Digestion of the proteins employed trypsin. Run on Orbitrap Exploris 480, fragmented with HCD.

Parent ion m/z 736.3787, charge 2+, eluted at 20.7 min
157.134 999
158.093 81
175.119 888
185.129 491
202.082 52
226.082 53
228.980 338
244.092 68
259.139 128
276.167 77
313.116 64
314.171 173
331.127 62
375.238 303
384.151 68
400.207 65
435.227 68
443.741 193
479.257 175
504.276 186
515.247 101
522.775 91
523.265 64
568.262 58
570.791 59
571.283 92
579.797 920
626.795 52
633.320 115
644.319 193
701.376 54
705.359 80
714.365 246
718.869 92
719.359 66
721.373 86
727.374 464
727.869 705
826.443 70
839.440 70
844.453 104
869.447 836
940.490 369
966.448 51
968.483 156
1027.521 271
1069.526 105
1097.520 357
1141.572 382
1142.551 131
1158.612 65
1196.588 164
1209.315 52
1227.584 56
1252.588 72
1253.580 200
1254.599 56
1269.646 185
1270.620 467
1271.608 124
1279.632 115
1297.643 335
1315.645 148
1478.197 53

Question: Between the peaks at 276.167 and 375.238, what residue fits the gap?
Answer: Between the peaks lies a gap of 99.071, matching valine (V), for which the residue mass is 99.068.

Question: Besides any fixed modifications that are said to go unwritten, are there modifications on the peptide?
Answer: No.

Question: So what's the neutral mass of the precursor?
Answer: First m/z − 1.00728, then × 2: 1470.743 Da.

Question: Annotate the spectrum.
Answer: 175.119: y1 +R | 276.167: y2 +T | 375.238: y3 +V | 504.276: y4 +E | 633.320: y5 +E | 443.741: y7++ +PR | 479.257: y8++ +A | 522.775: y9++ +S | 579.797: y10++ +N | 644.319: y11++ +E | 185.129: b2 +AI | 314.171: b3 +E | 515.247: b5 +NS | 839.440: b8 +APR | 968.483: b9 +E | 1097.520: b10 +E | 1196.588: b11 +V | 1297.643: b12 +T | 158.093: y1-NH3 | 259.139: y2-NH3 | 869.447: y7-NH3 | 435.227: y7-NH3++ | 940.490: y8-NH3 | 1027.521: y9-NH3 | 1141.572: y10-NH3 | 570.791: y10-H2O++ | 571.283: y10-NH3++ | 1279.632: b12-H2O | 157.134: a2 | 1069.526: a10 | 1269.646: a12 | 727.374: prec-H2O++ | 727.869: prec-NH3++ | 202.082: int NS | 226.082: int EN-H2O | 244.092: int EN | 313.116: int ENS-H2O | 331.127: int ENS

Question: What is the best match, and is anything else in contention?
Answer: {"AIENSAPREEVTR": "firm"}

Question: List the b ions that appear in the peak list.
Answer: b2, b3, b5, b8, b9, b10, b11 and b12.